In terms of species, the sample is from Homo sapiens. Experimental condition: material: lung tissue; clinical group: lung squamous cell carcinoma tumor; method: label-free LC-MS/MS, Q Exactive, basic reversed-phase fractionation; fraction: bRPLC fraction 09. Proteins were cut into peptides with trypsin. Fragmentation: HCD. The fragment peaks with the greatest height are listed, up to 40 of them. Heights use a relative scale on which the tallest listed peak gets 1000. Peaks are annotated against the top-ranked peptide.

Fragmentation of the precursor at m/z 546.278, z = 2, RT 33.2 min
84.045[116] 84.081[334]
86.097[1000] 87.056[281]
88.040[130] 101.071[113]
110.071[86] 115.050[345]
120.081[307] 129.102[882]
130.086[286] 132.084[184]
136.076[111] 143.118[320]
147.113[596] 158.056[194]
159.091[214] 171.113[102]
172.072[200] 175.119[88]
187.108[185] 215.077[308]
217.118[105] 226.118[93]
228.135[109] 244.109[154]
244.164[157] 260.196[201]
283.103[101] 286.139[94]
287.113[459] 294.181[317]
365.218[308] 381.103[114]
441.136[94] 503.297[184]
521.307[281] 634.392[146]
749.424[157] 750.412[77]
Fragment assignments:
| m/z | ion |
|---|---|
| 147.113 | y1 +K |
| 294.181 | y2 +F |
| 365.218 | y3 +A |
| 521.307 | y5 +GV |
| 634.392 | y6 +L |
| 749.424 | y7 +D |
| 158.056 | b1 +[Carbamyl]-N |
| 215.077 | b2 +G |
| 129.102 | y1-H2O |
| 130.086 | y1-NH3 |
| 441.136 | b4-NH3 |
| 143.118 | internal LG-CO |
| 171.113 | internal LG |
| 228.135 | internal GVA |
| 286.139 | internal DLG |
| 84.045 | immonium Q-NH3 |
| 84.081 | immonium K-NH3 |
| 86.097 | immonium L/I |
| 87.056 | immonium N |
| 88.040 | immonium D |
| 101.071 | immonium Q |
| 120.081 | immonium F |
Peptide candidates:
1) [Carbamyl]-NGQDLGVAFK (confidence 99%)
PTMs: carbamylation on the N-terminus
Explained intensity: 68%
Source protein: Heterogeneous nuclear ribonucleoprotein U (HNRNPU, Q00839)
Species: Homo sapiens
Order taken from the database: G6-V7